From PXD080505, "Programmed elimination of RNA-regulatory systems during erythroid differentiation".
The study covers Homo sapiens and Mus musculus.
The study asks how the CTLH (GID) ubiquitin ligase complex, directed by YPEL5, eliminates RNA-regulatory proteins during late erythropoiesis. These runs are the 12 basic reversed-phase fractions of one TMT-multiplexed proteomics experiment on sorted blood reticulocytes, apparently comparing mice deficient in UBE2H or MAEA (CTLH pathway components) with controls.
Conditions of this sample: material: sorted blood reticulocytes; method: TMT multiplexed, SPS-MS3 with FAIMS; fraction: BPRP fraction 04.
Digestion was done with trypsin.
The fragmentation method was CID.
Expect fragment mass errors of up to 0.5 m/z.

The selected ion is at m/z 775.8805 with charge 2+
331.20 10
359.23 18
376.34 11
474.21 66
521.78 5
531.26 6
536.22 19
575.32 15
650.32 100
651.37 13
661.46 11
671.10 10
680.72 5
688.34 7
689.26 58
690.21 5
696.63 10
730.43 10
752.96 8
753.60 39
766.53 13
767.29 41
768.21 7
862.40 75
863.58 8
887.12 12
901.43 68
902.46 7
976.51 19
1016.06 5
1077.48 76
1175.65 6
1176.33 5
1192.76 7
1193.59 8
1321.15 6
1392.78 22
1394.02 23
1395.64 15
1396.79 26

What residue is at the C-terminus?
That is lysine (K).

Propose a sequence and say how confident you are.
(tmt)-EDTNPDNC(cam)K(tmt)
Assignment confidence: 0.99

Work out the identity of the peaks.
331.20: a1+, 359.23: b1+, 376.34: y1+, 474.21: b2+, 536.22: y2+, 575.32: b3+, 650.32: y3+, 651.37: y3+ iso1, 689.26: b4+, 690.21: b4+ iso1, 767.29: p-H2O++, 862.40: y5+, 863.58: y5+ iso1, 901.43: b6+, 902.46: b6+ iso1, 976.51: y6+, 1077.48: y7+

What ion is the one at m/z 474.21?
The peak at m/z 474.21 belongs to b2+, i.e. the first 2 residues (ED), charge 1+.

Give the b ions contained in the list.
b1, b2, b3, b4 and b6.